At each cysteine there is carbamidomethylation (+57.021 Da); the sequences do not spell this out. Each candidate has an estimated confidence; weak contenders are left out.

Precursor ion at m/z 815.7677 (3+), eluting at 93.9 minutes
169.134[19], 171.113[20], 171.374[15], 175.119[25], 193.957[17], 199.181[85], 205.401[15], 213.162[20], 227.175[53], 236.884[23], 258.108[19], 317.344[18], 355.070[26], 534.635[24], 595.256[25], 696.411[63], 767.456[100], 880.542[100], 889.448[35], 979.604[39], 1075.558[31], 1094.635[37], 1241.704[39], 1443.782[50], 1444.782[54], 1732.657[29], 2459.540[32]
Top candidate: LLTSSADNSIAMFDVLAGTLLHR (0.90)
Elemental formula: C107H177N29O34S; Calculated mass: 2444.2733 Da; Error: +3.2 ppm; Measured neutral mass: 2444.281 Da; Residues whose order the peaks leave open: T3-I10, A11-M12, G18-H22
Assignments:
* 767.456 = y(7)
* 880.542 = y(8)
* 199.181 = a(2)
* 696.411 = y(6)
* 1444.782 = y(13) iso1
* 227.175 = b(2)
* 1443.782 = y(13)
* 979.604 = y(9)
* 1241.704 = y(11)
* 1094.635 = y(10)
* 175.119 = y(1)
* 213.162 = int. VL

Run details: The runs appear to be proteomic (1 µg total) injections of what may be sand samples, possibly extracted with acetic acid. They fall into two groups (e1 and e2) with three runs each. Protease used: trypsin. The experiment used HCD for fragmentation.